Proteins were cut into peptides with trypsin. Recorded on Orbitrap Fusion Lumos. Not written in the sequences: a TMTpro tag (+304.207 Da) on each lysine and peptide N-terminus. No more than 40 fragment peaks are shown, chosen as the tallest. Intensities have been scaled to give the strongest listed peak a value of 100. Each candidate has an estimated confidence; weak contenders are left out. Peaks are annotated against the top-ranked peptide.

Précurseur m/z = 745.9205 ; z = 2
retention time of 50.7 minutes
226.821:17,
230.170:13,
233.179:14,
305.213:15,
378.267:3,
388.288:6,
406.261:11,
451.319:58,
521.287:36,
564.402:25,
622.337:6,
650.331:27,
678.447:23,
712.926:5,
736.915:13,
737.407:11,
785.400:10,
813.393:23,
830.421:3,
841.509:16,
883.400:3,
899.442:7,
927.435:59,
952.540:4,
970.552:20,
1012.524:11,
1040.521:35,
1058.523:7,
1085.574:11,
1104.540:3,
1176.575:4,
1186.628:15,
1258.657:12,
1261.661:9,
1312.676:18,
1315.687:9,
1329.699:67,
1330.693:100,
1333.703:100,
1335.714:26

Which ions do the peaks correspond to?
| m/z | ion |
|---|---|
| 451.319 | y1 +K |
| 564.402 | y2 +I |
| 678.447 | y3 +N |
| 841.509 | y4 +Y |
| 970.552 | y5 +E |
| 1085.574 | y6 +D |
| 406.261 | b1 +T |
| 521.287 | b2 +D |
| 650.331 | b3 +E |
| 813.393 | b4 +Y |
| 927.435 | b5 +N |
| 1040.521 | b6 +I |
| 952.540 | y5-18 |
| 378.267 | a1 |
| 622.337 | a3 |
| 785.400 | a4 |
| 899.442 | a5 |
| 1012.524 | a6 |
| 736.915 | p-18^2+ |
| 737.407 | p-17^2+ |
| 305.213 | cleaved tag |

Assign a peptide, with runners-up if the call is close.
TDEYNIK
Reliability: firm
Close rivals: nothing close